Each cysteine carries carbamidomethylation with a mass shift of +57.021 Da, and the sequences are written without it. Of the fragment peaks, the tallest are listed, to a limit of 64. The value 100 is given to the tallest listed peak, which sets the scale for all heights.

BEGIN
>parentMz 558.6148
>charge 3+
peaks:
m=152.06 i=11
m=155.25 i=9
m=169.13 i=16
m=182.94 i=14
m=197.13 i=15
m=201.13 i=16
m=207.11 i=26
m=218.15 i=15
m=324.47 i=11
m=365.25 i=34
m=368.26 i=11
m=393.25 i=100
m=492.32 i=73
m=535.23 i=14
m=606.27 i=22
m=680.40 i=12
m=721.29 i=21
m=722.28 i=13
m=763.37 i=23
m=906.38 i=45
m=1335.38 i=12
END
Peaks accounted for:
y4: 535.23
y5: 606.27
y6: 721.29
y8: 906.38
b2: 197.13
b4: 393.25
b5: 492.32
a2: 169.13
a4: 365.25
Assignment: [Delta:H(2)C(2)]-LGPVVIYGQDAECAR (0.90)
Mods: an acetaldehyde adduct on the N-terminus; Precursor error: -1.0 ppm; Explained intensity: 66%; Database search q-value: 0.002; Organism: Caenorhabditis elegans; Order not fixed by the main ion series: L1-G2, P3-V4, I6-Y7, G8-Q9, E12-R15

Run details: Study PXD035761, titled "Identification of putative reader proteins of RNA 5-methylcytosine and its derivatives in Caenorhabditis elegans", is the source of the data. Taxon: Caenorhabditis elegans. Proteins were cut into peptides with trypsin. Analysis was carried out on Q Exactive. Where isotope peaks gave a fragment's charge, it was converted to its singly charged m/z.